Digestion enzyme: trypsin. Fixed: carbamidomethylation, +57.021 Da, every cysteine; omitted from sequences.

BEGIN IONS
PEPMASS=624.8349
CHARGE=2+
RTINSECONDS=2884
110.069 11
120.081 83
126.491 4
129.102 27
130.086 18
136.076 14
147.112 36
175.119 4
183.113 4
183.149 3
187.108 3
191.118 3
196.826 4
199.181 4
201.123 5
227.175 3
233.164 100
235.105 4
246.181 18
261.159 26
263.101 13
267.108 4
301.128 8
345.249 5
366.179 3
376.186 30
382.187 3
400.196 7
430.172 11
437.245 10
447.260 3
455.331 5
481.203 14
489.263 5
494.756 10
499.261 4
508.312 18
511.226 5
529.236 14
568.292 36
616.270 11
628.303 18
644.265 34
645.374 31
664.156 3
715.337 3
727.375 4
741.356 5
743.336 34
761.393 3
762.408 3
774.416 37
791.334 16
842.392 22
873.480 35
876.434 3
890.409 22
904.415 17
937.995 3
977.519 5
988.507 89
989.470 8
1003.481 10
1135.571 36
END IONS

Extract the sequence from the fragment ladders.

The precursor ion (m/z 624.8349, charge 2+) has a neutral mass of 1247.655 Da.

y ions, from the C-terminus, starting at water plus a proton (19.018):
y1 147.112: +128.094 = K
y2 246.181: +99.069 = V
y3 345.249: +99.068 = V
y4 508.312: +163.063 = Y
y5 645.374: +137.062 = H
y6 774.416: +129.042 = E
y7 873.480: +99.064 = V
y8 988.507: +115.027 = D
y9 1135.571: +147.064 = F
Interval from the last y ion to the full peptide (MH+): 113.09 = L/I

b ladder, read from the N-terminal end, beginning with a proton (1.007):
b2 261.159: +260.152 = a gap, perhaps F + L/I
b3 376.186: +115.027 = D
b(n) 741.356: +365.170 = unidentified residues
b(n) 904.415: +163.059 = Y
b(n) 1003.481: +99.066 = V
The gap from the last b ion to the whole peptide (MH+, less water) is 227.17, which corresponds to a gap, perhaps K + V

Peptide match IFDVEHYVVK; calc. mass 1247.655 Da. Caveat: nothing in these steps tells L from I.

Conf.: firm
Peak labels: 110.069 Imm-H, 120.081 Imm-F, 129.102 y1-18, 130.086 y1-17, 136.076 Imm-Y, 147.112 y1, 233.164 a2, 235.105 int(FD-28), 246.181 y2, 261.159 b2, 263.101 int(FD), 267.108 int(EH), 301.128 int(HY), 345.249 y3, 366.179 int(VEH), 376.186 b3, 400.196 int(HYV), 430.172 int(EHY), 437.245 y7^2, 481.203 int(DVEH), 494.756 y8^2, 499.261 int(HYVV), 508.312 y4, 529.236 int(VEHY), 568.292 y9^2, 645.374 y5, 741.356 b6, 774.416 y6, 873.480 y7, 904.415 b7, 988.507 y8, 1003.481 b8, 1135.571 y9